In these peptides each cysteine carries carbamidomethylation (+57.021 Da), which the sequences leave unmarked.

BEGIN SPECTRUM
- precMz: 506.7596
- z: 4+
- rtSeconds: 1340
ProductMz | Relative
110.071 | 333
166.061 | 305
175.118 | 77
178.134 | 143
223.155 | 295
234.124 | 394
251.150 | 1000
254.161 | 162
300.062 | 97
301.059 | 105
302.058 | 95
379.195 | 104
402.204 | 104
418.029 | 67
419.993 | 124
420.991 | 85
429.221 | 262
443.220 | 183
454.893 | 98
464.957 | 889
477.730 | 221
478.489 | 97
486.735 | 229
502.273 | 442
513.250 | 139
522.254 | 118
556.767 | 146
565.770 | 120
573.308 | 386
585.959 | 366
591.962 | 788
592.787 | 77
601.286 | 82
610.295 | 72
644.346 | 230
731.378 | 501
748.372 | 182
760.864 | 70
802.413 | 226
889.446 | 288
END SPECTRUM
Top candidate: LHPRPGEGPGHSASAAGAQAR (prob. 0.90)
Chemical formula: C84H134N32O27 | Calculated monoisotopic mass: 2023.0096 Da | Error: -0.2 ppm | Backbone bonds with an ion: 10 of 20
Fragment annotation: b2 at 251.150, y19^3+ at 591.962, y8 at 731.378, y5 at 502.273, y6 at 573.308, imm H at 110.071, a2 at 223.155, y10 at 889.446, y7 at 644.346, y9 at 802.413, int PR at 254.161, b11^3+ at 379.195, y20^4+ at 478.489, y1 at 175.118, y14-18^2+ at 610.295, y17^2+ at 760.864

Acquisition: Origin (species): Homo sapiens. The spectra were recorded with HCD fragmentation.